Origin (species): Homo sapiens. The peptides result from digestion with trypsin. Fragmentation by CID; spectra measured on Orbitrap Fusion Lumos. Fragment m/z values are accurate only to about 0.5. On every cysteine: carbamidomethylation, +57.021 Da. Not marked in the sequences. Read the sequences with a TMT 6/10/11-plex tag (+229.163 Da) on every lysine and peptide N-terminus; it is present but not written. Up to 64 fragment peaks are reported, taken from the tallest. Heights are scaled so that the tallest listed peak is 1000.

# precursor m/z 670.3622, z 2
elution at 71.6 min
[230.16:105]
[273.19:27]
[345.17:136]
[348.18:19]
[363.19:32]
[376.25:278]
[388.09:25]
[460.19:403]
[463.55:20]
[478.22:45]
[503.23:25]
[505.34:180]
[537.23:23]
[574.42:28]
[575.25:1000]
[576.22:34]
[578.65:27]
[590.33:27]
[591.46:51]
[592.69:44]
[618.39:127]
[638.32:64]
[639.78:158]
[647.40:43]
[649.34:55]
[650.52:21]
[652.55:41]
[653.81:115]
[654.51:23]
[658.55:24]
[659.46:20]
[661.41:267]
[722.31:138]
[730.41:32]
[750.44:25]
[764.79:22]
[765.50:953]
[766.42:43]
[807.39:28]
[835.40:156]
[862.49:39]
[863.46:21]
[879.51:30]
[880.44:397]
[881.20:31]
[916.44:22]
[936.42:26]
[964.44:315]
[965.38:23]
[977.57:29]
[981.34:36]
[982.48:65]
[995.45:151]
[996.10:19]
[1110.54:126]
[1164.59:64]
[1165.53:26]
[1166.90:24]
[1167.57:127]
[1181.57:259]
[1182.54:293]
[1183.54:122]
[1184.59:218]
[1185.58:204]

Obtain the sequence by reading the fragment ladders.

Precursor at m/z 670.3622 and 2+, hence neutral mass 1338.710 Da.

The y series goes from the C-terminus, and its starting value is water plus a proton (19.018):
y1 376.25: +357.23 = K(+229.16)
y2 505.34: +129.09 = E
y3 618.39: +113.05 = L/I
y4 765.50: +147.11 = F
y5 880.44: +114.94 = D
y6 995.45: +115.01 = D
Final y -> MH+: 344.27 = D with the terminal +229.16

Reading the b ions from the N-terminus, with a proton (1.007) as the start:
b1 345.17: +344.16 = D with the terminal +229.16
b2 460.19: +115.02 = D
b3 575.25: +115.06 = D
b4 722.31: +147.06 = F
b5 835.40: +113.09 = L/I
b6 964.44: +129.04 = E
Taking water and the last b ion from MH+ leaves 357.27 = K(+229.16)

Result: DDDFLEK, 1338.707 Da (calculated). These steps cannot tell L from I.

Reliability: fairly confident, 90%
Could also be: DDDFIEK - doubtful, 5%
Ions assigned for the leading candidate: y1 at 376.25, y2 at 505.34, y3 at 618.39, y4 at 765.50, y5 at 880.44, y6 at 995.45, b1 at 345.17, b2 at 460.19, b3 at 575.25, b4 at 722.31, b5 at 835.40, b6 at 964.44, y5-H2O at 862.49, y6-H2O at 977.57, a5 at 807.39, a6 at 936.42, parent-H2O^2 at 661.41, b3 13C at 576.22, y4 13C at 766.42, b6 13C at 965.38